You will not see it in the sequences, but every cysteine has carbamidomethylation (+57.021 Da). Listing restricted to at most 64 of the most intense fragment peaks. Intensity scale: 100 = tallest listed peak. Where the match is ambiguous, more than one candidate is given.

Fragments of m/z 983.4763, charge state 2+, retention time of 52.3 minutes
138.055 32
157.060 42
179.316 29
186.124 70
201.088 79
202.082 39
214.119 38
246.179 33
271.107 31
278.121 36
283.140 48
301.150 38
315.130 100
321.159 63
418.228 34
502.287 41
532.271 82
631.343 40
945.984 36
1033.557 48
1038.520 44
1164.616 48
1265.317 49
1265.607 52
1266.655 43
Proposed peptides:
1) AENVGETTMSTTLVNGDVK: 0.90
PTMs: none
Calculated mass: 1964.9361 Da
Precursor error: +1.0 ppm
Share of listed intensity explained: 39%
Matched peaks:
138.055 32 none
157.060 42 none
179.316 29 none
186.124 70 none
201.088 79 b2+
202.082 39 none
214.119 38 none
246.179 33 y2+
271.107 31 none
278.121 36 none
283.140 48 none
301.150 38 none
315.130 100 b3+
321.159 63 none
418.228 34 y4+
502.287 41 none
532.271 82 y5+
631.343 40 y6+
945.984 36 none
1033.557 48 y10+
1038.520 44 none
1164.616 48 y11+
1265.317 49 none
1265.607 52 none
1266.655 43 none

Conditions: Protease: trypsin. Fragmentation by HCD; spectra measured on Q Exactive.